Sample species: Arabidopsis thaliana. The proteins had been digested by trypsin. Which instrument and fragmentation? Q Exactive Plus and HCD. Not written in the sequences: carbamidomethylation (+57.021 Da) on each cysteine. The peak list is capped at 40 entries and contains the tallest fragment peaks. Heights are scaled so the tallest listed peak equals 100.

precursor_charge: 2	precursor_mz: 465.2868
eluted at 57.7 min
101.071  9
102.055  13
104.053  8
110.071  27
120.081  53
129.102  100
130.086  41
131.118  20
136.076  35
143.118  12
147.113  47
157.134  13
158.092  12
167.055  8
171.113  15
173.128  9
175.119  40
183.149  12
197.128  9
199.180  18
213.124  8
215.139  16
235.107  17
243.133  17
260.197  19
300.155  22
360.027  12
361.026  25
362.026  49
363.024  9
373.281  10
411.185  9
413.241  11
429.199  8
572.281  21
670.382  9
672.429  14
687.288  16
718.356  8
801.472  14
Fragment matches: y1 at 147.11 | y2 at 260.20 | y3 at 373.28 | y6 at 672.43 | y7 at 801.47 | b6 at 670.38 | y1-H2O at 129.10 | y1-NH3 at 130.09 | imm(E) at 102.06
Rank 1: KEGLELLK, probability 0.99
Modified residues: none; Precursor mass error: -0.3 ppm; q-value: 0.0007; Residues the ladder does not order: G3-E5